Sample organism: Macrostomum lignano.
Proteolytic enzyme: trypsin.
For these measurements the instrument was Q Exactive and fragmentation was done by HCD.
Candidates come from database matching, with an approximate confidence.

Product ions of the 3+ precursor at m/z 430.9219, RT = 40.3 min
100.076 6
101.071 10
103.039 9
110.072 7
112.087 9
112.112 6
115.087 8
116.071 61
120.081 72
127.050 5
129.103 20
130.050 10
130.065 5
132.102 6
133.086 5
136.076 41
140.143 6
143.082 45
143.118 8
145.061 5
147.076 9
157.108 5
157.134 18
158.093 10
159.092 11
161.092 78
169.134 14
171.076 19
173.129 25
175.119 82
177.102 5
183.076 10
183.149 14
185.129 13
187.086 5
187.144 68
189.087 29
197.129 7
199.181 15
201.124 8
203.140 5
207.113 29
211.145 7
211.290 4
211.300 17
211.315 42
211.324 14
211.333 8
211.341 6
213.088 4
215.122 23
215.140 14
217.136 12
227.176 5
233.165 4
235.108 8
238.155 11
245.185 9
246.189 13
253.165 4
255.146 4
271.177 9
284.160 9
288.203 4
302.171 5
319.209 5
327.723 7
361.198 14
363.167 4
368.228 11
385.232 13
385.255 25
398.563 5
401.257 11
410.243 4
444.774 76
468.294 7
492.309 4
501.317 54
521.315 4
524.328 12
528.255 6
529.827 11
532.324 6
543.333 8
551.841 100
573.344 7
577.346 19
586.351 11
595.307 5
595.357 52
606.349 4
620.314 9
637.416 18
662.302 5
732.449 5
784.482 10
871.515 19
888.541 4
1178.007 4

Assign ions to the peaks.
112.087 = immonium R-NH3 | 120.081 = immonium F | 157.108 = y1-H2O | 158.093 = y1-NH3 | 161.092 = a2 | 171.076 = b2-H2O | 173.129 = int LS-CO | 175.119 = y1 | 183.149 = int PL-CO | 187.144 = int TL-CO | 189.087 = b2 | 197.129 = int TL-H2O | 201.124 = int LS | 207.113 = int SF-CO | 211.145 = int PL | 215.140 = int TL | 235.108 = int SF | 284.160 = int STL-H2O | 288.203 = y2 | 302.171 = int STL | 319.209 = y5-NH3 2+ | 327.723 = y5 2+ | 368.228 = y3-NH3 | 385.255 = y3 | 401.257 = y6 2+ | 444.774 = y7 2+ | 492.309 = y8-H2O 2+ | 501.317 = y8 2+ | 524.328 = y4-NH3 | 551.841 = y9 2+ | 586.351 = y10-H2O 2+ | 595.357 = y10 2+ | 637.416 = y5-NH3 | 784.482 = y6-NH3 | 871.515 = y7-NH3 | 888.541 = y7

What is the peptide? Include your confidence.
TSTLSFLRPLR
Conf.: 99%

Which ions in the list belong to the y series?
y1, y2, y3, y5, y6, y7, y8, y9 and y10.

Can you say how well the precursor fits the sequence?
The calculated m/z comes out at 430.9225, for an error of -1.3 ppm.